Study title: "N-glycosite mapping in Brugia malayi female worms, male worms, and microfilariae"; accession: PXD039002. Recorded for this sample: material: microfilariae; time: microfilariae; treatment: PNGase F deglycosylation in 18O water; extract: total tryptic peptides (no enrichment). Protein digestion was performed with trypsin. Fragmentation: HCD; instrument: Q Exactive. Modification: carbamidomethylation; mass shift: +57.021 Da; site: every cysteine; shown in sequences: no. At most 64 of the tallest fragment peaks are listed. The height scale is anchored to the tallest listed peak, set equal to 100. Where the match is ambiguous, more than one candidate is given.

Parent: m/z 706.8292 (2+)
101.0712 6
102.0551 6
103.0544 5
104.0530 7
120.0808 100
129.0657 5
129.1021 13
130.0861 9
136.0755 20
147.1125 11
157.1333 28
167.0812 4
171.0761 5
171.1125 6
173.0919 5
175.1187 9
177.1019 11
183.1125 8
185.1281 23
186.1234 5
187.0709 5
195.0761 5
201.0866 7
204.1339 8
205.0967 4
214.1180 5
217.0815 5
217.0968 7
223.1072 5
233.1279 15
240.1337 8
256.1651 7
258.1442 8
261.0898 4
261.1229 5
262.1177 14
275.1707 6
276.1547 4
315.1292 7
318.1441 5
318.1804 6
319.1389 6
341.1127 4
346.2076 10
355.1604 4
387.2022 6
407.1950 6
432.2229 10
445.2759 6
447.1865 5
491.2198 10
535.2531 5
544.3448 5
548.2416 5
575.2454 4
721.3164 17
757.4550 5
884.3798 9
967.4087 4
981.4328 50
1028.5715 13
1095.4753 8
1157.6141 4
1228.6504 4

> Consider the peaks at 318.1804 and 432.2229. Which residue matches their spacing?
The spacing of 114.0425 matches asparagine (N), whose residue mass is 114.0429.

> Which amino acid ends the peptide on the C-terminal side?
That is lysine (K).

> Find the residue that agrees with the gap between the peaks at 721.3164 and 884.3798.
gap=163.0634; residue=tyrosine (Y); residue mass=163.0633

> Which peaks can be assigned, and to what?
147.11 = y1 +K; 276.15 = y2 +E; 407.20 = y3 +M; 535.25 = y4 +Q; 721.32 = y6 +GE; 884.38 = y7 +Y; 981.43 = y8 +P; 491.22 = y8 2+; 1095.48 = y9 +N; 548.24 = y9 2+; 171.11 = b2 +LG; 318.18 = b3 +F; 432.22 = b4 +N; 129.10 = y1-H2O; 130.09 = y1-NH3; 258.14 = y2-H2O; 177.10 = int(GF-CO); 187.07 = int(GE); 205.10 = int(GF); 233.13 = int(PY-CO); 261.09 = int(ME); 261.12 = int(PY); 262.12 = int(FN); 315.13 = int(GEQ); 318.14 = int(PYG); 319.14 = int(GFN); 447.19 = int(PYGE); 575.25 = int(PYGEQ); 101.07 = immonium Q; 102.06 = immonium E; 104.05 = immonium M; 120.08 = immonium F; 136.08 = immonium Y

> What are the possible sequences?
LGFNPYGEQMEK - 0.99